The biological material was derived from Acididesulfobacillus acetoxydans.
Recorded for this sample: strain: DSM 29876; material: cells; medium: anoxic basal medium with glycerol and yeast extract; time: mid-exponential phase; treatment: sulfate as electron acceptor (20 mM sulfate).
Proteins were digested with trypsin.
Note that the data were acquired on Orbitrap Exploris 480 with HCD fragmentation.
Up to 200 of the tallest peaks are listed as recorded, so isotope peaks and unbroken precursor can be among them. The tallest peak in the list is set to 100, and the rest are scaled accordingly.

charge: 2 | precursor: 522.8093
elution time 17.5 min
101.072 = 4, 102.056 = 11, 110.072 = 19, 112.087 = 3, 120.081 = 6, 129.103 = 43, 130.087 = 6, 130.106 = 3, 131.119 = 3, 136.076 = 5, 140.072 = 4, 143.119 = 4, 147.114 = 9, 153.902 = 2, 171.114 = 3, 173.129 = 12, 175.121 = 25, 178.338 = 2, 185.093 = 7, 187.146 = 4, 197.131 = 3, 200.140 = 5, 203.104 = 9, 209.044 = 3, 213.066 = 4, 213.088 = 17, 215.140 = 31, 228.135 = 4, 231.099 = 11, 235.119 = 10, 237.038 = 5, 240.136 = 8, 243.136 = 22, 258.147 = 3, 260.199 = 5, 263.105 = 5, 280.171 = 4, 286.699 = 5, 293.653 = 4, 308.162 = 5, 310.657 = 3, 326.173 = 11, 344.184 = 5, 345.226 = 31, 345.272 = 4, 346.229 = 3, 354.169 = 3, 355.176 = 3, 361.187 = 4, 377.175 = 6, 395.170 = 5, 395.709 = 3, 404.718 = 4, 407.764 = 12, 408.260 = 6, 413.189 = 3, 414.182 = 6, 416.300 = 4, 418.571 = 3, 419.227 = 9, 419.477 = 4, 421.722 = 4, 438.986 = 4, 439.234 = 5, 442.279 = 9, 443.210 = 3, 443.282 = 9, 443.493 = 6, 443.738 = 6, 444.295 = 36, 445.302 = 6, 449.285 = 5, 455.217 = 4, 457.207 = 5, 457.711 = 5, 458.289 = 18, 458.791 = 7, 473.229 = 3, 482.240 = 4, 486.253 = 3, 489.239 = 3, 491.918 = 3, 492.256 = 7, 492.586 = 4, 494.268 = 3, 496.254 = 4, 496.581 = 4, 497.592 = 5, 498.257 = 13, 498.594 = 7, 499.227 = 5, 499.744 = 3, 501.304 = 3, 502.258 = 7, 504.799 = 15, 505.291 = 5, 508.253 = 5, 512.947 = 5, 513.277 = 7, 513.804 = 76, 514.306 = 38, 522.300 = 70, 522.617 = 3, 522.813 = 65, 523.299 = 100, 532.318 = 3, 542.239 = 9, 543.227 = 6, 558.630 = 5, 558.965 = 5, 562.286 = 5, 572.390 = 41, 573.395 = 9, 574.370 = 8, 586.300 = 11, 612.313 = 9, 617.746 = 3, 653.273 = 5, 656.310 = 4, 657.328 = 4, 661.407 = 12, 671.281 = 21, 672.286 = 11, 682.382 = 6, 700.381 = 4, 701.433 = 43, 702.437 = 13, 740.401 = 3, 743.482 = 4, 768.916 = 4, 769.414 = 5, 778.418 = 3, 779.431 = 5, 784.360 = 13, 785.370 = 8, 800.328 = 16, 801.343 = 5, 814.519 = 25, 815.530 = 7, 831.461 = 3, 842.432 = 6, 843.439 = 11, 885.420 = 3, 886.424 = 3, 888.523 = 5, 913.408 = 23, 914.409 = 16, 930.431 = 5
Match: ETLEKVGLR
Match confidence: 99%
Other possibilities: none
Monoisotopic mass: 1043.5975 Da | Intensity explained: 36% | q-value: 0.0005 | Precursor neutral mass: 1043.604 Da | Stretches of unproven order: G7-L8
Explained peaks:
a1	102.056
imm(R-NH3)	112.087
y1	175.121
a2	203.104
b2-H2O	213.088
b2	231.099
y5^2+	286.699
b3-H2O	326.173
b3	344.184
y3	345.226
y3 13C	346.229
y7^2+	407.764
y4	444.295
y4 13C	445.302
y8-H2O^2+	449.285
b4-H2O	455.217
y8^2+	458.289
y8^2+ 13C	458.791
b4	473.229
parent-H2O^2+	513.804
parent-H2O^2+ 13C	514.306
parent^2+	522.813
y5	572.390
y5 13C	573.395
b6-H2O	682.382
y6	701.433
y6 13C	702.437
y7	814.519